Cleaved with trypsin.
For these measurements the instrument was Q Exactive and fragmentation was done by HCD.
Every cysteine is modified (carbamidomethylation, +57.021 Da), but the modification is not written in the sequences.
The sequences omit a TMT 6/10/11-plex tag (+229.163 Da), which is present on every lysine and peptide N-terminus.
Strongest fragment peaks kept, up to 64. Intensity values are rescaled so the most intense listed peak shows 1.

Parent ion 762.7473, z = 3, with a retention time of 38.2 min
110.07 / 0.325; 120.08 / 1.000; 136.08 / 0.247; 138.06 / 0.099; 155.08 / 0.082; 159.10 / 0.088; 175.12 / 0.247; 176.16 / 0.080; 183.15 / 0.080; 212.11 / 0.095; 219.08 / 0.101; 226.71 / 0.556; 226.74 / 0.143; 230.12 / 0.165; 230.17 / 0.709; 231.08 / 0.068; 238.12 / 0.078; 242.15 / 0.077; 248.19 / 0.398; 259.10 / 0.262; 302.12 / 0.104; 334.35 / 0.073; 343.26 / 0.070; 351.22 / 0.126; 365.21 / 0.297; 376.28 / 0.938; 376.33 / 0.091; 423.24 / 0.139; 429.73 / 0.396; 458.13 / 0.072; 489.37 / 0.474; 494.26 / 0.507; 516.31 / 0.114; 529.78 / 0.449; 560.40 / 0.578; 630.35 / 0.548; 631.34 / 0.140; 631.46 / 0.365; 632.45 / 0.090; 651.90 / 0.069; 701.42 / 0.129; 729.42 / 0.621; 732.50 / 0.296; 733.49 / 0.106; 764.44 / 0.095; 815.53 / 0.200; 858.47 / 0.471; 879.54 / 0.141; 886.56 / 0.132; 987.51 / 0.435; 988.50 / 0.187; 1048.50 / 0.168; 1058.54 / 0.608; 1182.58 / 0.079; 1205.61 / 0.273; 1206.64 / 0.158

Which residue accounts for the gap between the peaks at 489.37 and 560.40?
A gap of 71.03 fits alanine (A), residue mass 71.04.

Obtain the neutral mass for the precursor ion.
2285.220 Da, calculated as (m/z − 1.00728) × 3.

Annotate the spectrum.
376.28 is y1; 489.37 is y2; 560.40 is y3; 631.46 is y4; 732.50 is y5; 879.54 is y6; 516.31 is b3; 630.35 is b4; 729.42 is b5; 858.47 is b6; 987.51 is b7; 1058.54 is b8; 1205.61 is b9; 815.53 is y6-CH4SO; 886.56 is y7-CH4SO; 701.42 is a5; 219.08 is AM(+15.99) internal; 259.10 is EE internal; 120.08 is immonium F; 230.17 is cleaved tag; 632.45 is y4 M+1; 733.49 is y5 M+1; 988.50 is b7 M+1; 1206.64 is b9 M+1

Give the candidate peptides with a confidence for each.
NATNVEEAFMAM(+15.99)TAAIK
Assignment confidence: very likely, 95%
Lower-ranked matches: none

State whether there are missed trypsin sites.
No site was missed.

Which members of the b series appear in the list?
b3, b4, b5, b6, b7, b8 and b9.

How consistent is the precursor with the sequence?
theoretical_mz=762.7340; error=+17.5 ppm.

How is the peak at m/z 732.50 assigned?
The identity of the m/z 732.50 peak is y5: the last 5 residues (TAAIK), charge 1+.